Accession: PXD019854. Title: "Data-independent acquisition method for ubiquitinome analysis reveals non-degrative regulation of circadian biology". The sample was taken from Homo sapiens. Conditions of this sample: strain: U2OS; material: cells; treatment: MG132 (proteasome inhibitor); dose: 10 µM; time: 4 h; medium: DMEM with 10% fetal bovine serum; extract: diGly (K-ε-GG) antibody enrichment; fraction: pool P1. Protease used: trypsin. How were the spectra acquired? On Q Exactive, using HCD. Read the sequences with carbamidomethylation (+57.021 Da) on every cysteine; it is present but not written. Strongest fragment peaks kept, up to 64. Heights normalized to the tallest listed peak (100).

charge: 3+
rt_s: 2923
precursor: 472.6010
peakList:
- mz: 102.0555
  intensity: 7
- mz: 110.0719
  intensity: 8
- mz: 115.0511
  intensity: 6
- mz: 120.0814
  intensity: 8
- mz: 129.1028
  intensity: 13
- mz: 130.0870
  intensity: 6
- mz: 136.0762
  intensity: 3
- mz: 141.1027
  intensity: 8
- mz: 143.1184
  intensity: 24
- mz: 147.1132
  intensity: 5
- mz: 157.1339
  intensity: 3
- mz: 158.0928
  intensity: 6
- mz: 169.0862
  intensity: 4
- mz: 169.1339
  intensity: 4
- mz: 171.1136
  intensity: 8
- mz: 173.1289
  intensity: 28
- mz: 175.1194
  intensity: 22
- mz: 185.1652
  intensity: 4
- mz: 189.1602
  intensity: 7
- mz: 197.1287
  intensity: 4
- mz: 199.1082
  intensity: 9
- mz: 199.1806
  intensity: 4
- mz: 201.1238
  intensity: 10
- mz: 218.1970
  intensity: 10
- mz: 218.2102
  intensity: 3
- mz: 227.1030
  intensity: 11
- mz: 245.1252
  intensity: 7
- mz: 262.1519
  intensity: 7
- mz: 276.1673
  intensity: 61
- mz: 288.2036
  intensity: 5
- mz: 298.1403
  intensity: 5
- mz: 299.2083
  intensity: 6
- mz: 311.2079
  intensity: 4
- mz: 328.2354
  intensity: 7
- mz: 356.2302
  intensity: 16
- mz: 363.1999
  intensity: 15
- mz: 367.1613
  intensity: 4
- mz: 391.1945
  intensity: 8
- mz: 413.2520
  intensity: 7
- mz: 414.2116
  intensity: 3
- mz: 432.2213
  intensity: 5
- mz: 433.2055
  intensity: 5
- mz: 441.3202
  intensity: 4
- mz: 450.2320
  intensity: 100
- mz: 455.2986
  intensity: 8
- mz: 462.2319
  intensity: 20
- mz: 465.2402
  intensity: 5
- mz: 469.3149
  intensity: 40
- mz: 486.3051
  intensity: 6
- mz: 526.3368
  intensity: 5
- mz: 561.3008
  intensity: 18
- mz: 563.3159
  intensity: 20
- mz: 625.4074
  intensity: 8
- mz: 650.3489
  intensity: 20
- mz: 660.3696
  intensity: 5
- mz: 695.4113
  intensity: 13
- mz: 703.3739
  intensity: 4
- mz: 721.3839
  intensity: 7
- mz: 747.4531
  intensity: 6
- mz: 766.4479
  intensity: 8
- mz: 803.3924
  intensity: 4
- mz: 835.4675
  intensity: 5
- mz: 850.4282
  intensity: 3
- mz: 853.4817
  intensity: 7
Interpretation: K(gg)LIPEASISTSR
Reliability: 99%
Modified residues: a diglycine remnant of ubiquitin on K1
Chemical formula: C60H106N18O21
Monoisotopic mass: 1414.7780 Da
Explained intensity: 56%
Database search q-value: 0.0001
Source protein: 5-taurinomethyluridine-[tRNA] synthase subunit MTO1, mitochondrial (MTO1, Q9Y2Z2)
Location: 555-566
Taxon: Homo sapiens
Residues the ladder does not order: K1-L2
Annotation:
102.0555 imm. E
158.0928 y1-NH3
173.1289 int(SI-CO)
175.1194 y1
199.1082 int(PE-CO)
201.1238 int(SI)
227.1030 int(PE)
245.1252 y2-NH3
262.1519 y2
298.1403 int(PEA)
328.2354 a2
356.2302 b2
363.1999 y3
432.2213 y4-H2O
433.2055 y4-NH3
441.3202 a3
450.2320 y4
465.2402 y9-H2O(2+)
469.3149 b3
563.3159 y5
650.3489 y6
695.4113 b5
703.3739 y7-H2O
721.3839 y7
766.4479 b6
835.4675 b7-H2O
850.4282 y8
853.4817 b7